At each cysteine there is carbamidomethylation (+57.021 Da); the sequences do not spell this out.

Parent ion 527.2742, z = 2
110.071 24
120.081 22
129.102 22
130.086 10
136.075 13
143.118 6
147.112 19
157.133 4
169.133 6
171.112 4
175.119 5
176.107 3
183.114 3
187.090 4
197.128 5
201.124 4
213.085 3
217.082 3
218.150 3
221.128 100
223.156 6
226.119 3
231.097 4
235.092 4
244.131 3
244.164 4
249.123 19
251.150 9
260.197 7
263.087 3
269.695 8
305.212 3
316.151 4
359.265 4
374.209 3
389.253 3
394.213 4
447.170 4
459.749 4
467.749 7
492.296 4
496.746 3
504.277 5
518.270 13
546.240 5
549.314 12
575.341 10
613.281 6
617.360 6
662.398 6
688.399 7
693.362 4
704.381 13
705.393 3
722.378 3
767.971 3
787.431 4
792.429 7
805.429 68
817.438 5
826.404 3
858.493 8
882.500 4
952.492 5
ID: TFTESEVLK, confident
PTMs: none | Chemical formula: C47H76N10O17 | Error: -4.9 ppm | Intensity explained: 59% | Measured neutral mass: 1052.534 Da | Residues whose order the peaks leave open: S5-E6
Peak identities:
110.071 24 ?
120.081 22 immonium F
129.102 22 y1-H2O
130.086 10 y1-NH3
136.075 13 ?
143.118 6 ?
147.112 19 y1
157.133 4 ?
169.133 6 ?
171.112 4 ?
175.119 5 ?
176.107 3 ?
183.114 3 ?
187.090 4 ?
197.128 5 ?
201.124 4 ?
213.085 3 internal TE-H2O
217.082 3 internal ES
218.150 3 ?
221.128 100 a2
223.156 6 ?
226.119 3 ?
231.097 4 internal TE
235.092 4 ?
244.131 3 ?
244.164 4 ?
249.123 19 b2
251.150 9 ?
260.197 7 y2
263.087 3 ?
269.695 8 ?
305.212 3 ?
316.151 4 internal SEV
359.265 4 y3
374.209 3 ?
389.253 3 ?
394.213 4 y7-H2O^2
447.170 4 internal TESE
459.749 4 ?
467.749 7 y8-H2O^2
492.296 4 ?
496.746 3 ?
504.277 5 ?
518.270 13 parent-H2O^2
546.240 5 ?
549.314 12 ?
575.341 10 y5
613.281 6 ?
617.360 6 ?
662.398 6 ?
688.399 7 ?
693.362 4 ?
704.381 13 y6
705.393 3 ?
722.378 3 ?
767.971 3 ?
787.431 4 ?
792.429 7 ?
805.429 68 y7
817.438 5 ?
826.404 3 ?
858.493 8 ?
882.500 4 ?
952.492 5 y8
Another precursor seems to contribute: HLAGLGLTEAIDKNK [z=3] - 251.150 b2; 504.277 y4; 549.314 b6; 617.360 y5; 662.398 b7; 688.399 y6; 817.438 y7

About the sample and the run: Species of origin: Cricetulus griseus. Conditions of this sample: strain: CHO-K1 (monoclonal antibody producing); material: cells; medium: SFM-II; treatment: 37 °C (no shift). Enzyme used for proteolysis: trypsin. Note that the data were acquired on Orbitrap Eclipse with HCD fragmentation.